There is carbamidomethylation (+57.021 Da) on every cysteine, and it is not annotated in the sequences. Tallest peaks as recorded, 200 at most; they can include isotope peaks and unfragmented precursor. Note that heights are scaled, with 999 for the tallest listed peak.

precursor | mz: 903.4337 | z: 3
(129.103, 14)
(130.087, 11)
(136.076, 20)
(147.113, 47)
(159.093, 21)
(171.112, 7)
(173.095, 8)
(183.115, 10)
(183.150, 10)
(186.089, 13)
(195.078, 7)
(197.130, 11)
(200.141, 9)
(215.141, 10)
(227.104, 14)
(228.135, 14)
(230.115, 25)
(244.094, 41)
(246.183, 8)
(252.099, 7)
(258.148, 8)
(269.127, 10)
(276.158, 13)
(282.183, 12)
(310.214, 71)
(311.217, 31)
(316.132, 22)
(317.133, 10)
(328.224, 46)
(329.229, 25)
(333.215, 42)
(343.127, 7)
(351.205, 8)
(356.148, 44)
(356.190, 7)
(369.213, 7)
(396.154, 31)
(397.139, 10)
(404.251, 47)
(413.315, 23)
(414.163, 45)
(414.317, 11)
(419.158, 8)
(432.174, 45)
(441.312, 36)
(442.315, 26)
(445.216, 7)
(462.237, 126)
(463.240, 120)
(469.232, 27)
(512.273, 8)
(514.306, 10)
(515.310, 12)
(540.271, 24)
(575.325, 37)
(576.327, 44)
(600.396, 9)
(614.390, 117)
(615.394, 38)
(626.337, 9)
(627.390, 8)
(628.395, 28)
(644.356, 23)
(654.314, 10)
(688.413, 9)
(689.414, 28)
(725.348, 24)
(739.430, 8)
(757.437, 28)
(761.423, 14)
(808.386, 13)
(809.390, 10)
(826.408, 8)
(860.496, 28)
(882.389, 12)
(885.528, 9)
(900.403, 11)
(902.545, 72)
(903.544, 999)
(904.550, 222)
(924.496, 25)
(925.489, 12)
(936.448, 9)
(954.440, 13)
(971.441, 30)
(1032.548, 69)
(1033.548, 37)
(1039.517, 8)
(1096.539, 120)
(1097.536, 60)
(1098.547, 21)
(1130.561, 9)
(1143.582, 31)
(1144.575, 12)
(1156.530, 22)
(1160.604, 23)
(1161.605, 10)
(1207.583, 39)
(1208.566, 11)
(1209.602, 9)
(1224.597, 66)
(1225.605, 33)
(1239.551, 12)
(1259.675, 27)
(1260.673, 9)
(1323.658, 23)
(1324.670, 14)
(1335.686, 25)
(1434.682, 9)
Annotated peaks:
ion	m/z
y1+ +K	147.113
y2+ +V	246.183
y3+ +S	333.215
y4+ +A	404.251
y6+ +PI	614.390
y7+ +M[+15.9949]	761.423
y8+ +Y	924.496
y9+ +D	1039.517
y10+ +G	1096.539
y11+ +Q	1224.597
y12+ +V	1323.658
b3+ +AGD	244.094
b5+ +ST	432.174
b9+	900.403
b10+ +A	971.441
b12+ +NA	1156.530
y1-H2O+	129.103
y1-NH3+	130.087
y8-CH4SO+	860.496
y11-CH4SO+	1160.604
y11-NH3+	1207.583
y12-CH4SO+	1259.675
y13-NH3+	1434.682
y21-NH3++	1130.561
b5-H2O+	414.163
b9-H2O+	882.389
b13-H2O+	1239.551
internal ASV	258.148
internal PIA	282.183
internal PEE	356.148
internal PIAS	369.213
internal PEEL	469.232
internal PEELA	540.271
internal PEELAN	654.314
Y immonium	136.076
y6+ isotope	615.394
y10+ isotope	1097.536
y10+ 2nd isotope	1098.547
y11-CH4SO+ isotope	1161.605
y11+ isotope	1225.605
y12-CH4SO+ isotope	1260.673
y12+ isotope	1324.670
Match: AGDSTPEELANATQVQGDYM[+15.9949]PIASVK (very high)
Modifications: oxidation on M20
Error: +5.4 ppm
Backbone bonds with an ion: 16 of 25
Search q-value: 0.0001
Organism: Arabidopsis thaliana
Stretches of unproven order: A1-D3, S4-T5, P6-L9, N11-A12, T13-Q14, P21-I22

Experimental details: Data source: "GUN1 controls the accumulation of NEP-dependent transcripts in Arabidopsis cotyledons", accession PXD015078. The sample analysed here came from Arabidopsis thaliana. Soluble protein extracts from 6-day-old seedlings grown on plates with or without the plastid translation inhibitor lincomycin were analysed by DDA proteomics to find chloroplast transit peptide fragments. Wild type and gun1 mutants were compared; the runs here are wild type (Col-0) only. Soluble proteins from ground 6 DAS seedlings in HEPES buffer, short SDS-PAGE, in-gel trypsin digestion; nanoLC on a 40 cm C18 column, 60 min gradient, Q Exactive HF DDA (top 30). Recorded for this sample: strain: Col-0; genotype: wild type; material: seedlings (cotyledons); treatment: lincomycin; time: 6 days after sowing; extract: soluble protein fraction. The digestion used trypsin.